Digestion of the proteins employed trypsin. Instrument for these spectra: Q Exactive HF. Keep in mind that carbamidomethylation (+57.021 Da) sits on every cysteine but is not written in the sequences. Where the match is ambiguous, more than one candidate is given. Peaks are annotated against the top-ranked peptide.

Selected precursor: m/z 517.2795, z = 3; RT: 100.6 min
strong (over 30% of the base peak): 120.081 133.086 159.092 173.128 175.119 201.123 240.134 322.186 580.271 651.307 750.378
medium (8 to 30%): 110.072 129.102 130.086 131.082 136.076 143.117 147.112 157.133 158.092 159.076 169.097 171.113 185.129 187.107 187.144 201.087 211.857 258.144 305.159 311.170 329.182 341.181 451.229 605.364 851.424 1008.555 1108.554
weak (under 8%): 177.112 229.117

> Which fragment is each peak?
y1 at 175.119, y2 at 322.186, y3 at 451.229, y4 at 580.271, y5 at 651.307, y6 at 750.378, y7 at 851.424, y10 at 1108.554, b2 at 159.076, b3 at 258.144, b4 at 329.182, y1-NH3 at 158.092, y2-NH3 at 305.159, b3-H2O at 240.134, b4-H2O at 311.170, a2 at 131.082, internal VA-CO at 143.117, internal AL-CO at 157.133, internal SV-H2O at 169.097, internal VA at 171.113, internal LS-CO at 173.128, internal AL at 185.129, internal SV at 187.107, internal AE at 201.087, internal LS at 201.123, F immonium at 120.081

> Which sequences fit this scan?
1. ASVALSGLTVAEEFR, very strong

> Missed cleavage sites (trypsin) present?
Zero.

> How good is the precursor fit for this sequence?
Calculated m/z: 517.2789; error: +1.2 ppm.

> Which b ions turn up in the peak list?
b2, b3 and b4.

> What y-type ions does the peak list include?
y1, y2, y3, y4, y5, y6, y7 and y10.